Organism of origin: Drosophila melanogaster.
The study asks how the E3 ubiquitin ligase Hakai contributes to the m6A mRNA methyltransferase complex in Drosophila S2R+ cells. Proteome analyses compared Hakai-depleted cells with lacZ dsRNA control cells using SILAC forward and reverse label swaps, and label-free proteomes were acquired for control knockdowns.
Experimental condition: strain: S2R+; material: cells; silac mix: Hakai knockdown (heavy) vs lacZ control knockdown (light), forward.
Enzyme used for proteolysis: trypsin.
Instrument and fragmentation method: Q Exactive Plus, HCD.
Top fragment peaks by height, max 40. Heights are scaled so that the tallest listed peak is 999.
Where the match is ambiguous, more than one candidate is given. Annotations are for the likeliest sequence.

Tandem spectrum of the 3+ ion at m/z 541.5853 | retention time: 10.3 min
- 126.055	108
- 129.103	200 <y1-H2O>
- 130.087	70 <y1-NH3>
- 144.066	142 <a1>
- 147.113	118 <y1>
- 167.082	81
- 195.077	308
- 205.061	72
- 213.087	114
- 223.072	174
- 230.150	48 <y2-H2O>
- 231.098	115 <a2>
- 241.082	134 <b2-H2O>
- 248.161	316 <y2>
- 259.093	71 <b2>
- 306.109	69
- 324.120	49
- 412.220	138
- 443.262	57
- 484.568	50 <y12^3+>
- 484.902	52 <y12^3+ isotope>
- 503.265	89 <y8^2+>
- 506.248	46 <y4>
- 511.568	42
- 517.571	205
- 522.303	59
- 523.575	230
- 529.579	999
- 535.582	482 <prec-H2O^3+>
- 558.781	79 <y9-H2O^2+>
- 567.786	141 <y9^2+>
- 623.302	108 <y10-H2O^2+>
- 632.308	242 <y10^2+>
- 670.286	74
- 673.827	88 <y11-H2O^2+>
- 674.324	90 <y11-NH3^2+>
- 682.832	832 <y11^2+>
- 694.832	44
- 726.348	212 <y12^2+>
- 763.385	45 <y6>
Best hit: (ac)-ESTEENKEKEETK
Est. probability: 0.85
Calculated mass: 1621.7319 Da; Precursor error: +1.3 ppm; Matched intensity: 57%; Backbone bonds with an ion: 9 of 12; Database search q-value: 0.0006; Precursor neutral mass: 1621.734 Da; Residues whose order the peaks leave open: N6-K7, E8-K9